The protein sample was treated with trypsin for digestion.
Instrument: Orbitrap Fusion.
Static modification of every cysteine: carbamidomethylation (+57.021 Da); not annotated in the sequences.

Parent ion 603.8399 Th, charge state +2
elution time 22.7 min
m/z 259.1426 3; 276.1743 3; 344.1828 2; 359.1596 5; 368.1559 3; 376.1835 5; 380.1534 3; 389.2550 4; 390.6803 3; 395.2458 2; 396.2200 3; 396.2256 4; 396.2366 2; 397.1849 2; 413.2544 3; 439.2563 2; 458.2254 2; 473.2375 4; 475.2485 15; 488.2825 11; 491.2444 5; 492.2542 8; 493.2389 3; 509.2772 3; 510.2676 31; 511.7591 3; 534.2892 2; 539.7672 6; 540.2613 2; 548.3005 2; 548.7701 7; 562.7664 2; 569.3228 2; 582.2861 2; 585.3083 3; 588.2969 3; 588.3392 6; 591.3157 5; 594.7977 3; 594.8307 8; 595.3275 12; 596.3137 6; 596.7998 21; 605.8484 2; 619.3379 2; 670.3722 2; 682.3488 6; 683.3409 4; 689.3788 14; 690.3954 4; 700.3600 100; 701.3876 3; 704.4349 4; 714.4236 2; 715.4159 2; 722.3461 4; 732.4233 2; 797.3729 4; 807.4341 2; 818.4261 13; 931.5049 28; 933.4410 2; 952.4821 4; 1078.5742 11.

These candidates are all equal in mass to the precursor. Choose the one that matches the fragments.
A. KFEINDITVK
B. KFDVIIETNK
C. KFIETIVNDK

C fits best. Matched b and y ions: 4 for A, 4 for B and 11 for C.

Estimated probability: 0.99
Fragment ions:
b2-NH3: 259.14
b2: 276.17
internal IET: 344.18
y3-NH3: 359.16
y3: 376.18
b3: 389.26
y4-NH3: 458.23
y4: 475.25
y5: 588.34
prec-H2O++: 594.83
prec-NH3++: 595.33
b5: 619.34
y6: 689.38
a6: 704.43
b6-H2O: 714.42
b6-NH3: 715.42
b6: 732.42
y7: 818.43
y8: 931.50
y9: 1078.57